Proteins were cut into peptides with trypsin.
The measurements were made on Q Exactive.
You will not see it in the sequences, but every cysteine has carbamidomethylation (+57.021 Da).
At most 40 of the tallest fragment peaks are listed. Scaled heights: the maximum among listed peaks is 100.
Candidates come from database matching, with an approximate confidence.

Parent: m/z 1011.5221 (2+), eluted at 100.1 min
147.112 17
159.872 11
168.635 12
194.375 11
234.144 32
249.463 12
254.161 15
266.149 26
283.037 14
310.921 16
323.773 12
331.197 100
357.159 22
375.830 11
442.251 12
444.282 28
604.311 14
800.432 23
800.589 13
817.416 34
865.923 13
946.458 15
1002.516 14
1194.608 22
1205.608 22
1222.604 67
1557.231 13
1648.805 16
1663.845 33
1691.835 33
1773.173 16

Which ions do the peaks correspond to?
- 147.11: y1
- 234.14: y2
- 331.20: y3
- 444.28: y4
- 604.31: y5
- 800.43: y7
- 1205.61: y10
- 254.16: b2
- 817.42: b7
- 946.46: b8
- 1222.60: b10
- 1691.84: b14
- 1194.61: a10
- 1663.85: a14
- 1002.52: parent-H2O++
- 357.16: int PVC

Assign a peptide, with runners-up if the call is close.
RPVTFTDEIYPVCLPSK
P(correct): 0.99

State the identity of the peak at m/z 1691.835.
m/z 1691.835 is assigned as b14, that is, the first 14 residues (RPVTFTDEIYPVCL), charge 1+.